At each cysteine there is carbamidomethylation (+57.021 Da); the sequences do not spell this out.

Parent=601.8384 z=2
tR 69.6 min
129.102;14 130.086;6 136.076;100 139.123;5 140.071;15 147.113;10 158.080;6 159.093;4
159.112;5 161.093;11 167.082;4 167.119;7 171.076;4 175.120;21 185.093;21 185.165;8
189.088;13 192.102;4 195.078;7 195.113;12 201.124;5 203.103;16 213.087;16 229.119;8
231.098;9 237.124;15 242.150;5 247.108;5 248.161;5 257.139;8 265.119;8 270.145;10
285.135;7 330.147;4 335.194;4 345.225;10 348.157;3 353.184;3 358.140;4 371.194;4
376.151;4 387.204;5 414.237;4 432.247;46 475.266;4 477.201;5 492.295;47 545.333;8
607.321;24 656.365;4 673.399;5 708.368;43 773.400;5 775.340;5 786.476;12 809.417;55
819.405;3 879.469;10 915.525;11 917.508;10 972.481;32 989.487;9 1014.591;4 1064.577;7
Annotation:
- y1-H2O, 129.10
- y1-NH3, 130.09
- y1, 147.11
- a2, 161.09
- b2-H2O, 171.08
- b2, 189.09
- y2, 248.16
- b3-H2O, 270.15
- y3, 335.19
- y4-H2O, 414.24
- y4, 432.25
- y5, 545.33
- y6-NH3, 656.37
- y6, 673.40
- y7, 786.48
- y8, 915.53
- y9, 1014.59
Leading candidate: TSVELQIPSTK [99%]
Elemental formula: C52H91N13O19 | Intensity explained: 22% | Bond coverage: 9 of 10 | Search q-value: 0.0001 | Measured neutral mass: 1201.662 Da | Order not fixed by the main ion series: T1-S2
Probable second peptide in the scan: ETYTTDFGIR (2+, m/z 601.79): y1 175.12, b2 231.10, y3 345.23, y4 492.30, y5 607.32, y6 708.37, y7 809.42, y8 972.48

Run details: Source species: Bombyx mori. Protease: trypsin. Spectra from Orbitrap Exploris 480, fragmentation method HCD.